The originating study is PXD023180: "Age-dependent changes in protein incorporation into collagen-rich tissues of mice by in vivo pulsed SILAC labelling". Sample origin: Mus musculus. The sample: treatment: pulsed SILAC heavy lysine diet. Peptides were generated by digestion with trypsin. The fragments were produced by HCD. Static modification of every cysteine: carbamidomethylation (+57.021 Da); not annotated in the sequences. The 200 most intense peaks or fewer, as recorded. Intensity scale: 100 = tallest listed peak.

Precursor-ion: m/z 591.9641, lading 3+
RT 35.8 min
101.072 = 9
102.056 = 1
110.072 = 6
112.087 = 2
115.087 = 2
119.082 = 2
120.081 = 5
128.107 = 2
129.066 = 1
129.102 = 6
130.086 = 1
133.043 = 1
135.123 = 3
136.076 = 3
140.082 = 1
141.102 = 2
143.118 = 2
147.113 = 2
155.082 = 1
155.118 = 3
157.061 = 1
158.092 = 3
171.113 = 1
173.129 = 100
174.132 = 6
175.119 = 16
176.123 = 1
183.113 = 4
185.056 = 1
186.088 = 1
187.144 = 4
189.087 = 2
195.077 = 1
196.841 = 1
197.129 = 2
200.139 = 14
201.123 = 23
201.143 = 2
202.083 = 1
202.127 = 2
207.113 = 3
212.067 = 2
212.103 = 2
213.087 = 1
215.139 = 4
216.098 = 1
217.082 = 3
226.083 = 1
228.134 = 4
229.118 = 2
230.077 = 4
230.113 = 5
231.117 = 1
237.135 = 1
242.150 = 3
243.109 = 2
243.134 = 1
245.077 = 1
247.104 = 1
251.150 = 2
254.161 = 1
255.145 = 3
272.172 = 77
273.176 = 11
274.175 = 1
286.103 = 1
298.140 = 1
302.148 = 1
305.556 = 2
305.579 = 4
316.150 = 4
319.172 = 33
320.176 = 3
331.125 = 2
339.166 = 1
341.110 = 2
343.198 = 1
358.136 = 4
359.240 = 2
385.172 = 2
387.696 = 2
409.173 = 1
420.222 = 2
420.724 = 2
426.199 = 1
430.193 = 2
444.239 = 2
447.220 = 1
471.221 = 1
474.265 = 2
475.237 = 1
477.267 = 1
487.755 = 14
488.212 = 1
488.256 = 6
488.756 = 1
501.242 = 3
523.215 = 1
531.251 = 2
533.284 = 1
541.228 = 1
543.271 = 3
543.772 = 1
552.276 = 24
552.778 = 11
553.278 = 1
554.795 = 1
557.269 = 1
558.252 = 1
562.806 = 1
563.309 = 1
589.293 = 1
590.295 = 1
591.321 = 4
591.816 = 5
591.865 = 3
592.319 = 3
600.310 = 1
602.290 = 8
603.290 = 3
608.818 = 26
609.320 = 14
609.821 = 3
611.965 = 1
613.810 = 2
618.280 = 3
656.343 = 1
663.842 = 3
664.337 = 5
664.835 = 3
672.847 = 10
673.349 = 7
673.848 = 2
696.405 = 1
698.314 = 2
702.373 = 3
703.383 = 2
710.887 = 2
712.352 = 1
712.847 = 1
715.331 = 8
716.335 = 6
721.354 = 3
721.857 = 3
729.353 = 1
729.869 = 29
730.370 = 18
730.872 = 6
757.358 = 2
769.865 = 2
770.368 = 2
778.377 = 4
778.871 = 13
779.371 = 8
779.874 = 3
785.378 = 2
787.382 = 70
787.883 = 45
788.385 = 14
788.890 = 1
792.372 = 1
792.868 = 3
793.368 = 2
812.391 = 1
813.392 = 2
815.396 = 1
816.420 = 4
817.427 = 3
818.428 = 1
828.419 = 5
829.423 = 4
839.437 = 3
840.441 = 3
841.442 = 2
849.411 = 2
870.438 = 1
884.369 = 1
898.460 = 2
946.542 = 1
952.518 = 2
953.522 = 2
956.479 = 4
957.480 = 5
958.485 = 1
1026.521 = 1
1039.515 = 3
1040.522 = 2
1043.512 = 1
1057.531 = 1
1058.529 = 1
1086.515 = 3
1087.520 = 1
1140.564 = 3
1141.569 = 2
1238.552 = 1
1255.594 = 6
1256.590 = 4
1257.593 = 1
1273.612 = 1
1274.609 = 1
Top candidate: SLN(deam)NQIESIRSPDGSR
ID confidence: high
Formula: C71H120N24O29
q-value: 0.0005
Taxon: Mus musculus
Neutral mass: 1772.870 Da
Annotation: y1 175.119; y3 319.172; y5 531.251; y6 618.280; y7++ 387.696; y8++ 444.239; y9++ 487.755; y10++ 552.276; y11++ 608.818; y12++ 672.847; y13++ 729.869; y14++ 787.382; b2 201.123; b3 316.150; b4 430.193; b5 558.252; y1-NH3 158.092; y3-NH3 302.148; y7-NH3 757.358; y8-NH3 870.438; y9-NH3 957.480; y10-NH3 1086.515; y10-H2O++ 543.271; y11-NH3++ 600.310; y12-H2O++ 663.842; y12-NH3++ 664.337; y13-NH3++ 721.354; y14-H2O++ 778.377; y14-NH3++ 778.871; b2-H2O 183.113; b3-H2O 298.140; b5-NH3 541.228; b11-NH3++ 613.810; a2 173.129; ES-CO internal 189.087; N(deam)N-CO internal 202.083; PD internal 213.087; IE-CO internal 215.139; ES internal 217.082; LN(deam) internal 229.118; N(deam)N internal 230.077; QI internal 242.150; NQ internal 243.109; IE internal 243.134; N(deam)NQ internal 358.136; LN(deam)NQ internal 471.221; Imm-Q 101.072; Imm-E 102.056; Imm-R-NH3 112.087; a2 M+1 174.132; y1 M+1 176.123; b2 M+1 202.127; y3 M+1 320.176; y9++ M+1 488.256; y9++ M+2 488.756; y10-H2O++ M+1 543.772; y10++ M+1 552.778; y10++ M+2 553.278; y11++ M+1 609.320; y11++ M+2 609.821; y12-NH3++ M+1 664.835; y12++ M+1 673.349; y12++ M+2 673.848; y13-NH3++ M+1 721.857; y13++ M+1 730.370; y13++ M+2 730.872; y14-NH3++ M+1 779.371; y14-NH3++ M+2 779.874; y14++ M+1 787.883; y14++ M+2 788.385; y14++ M+3 788.890; y9-NH3 M+1 958.485; y10-NH3 M+1 1087.520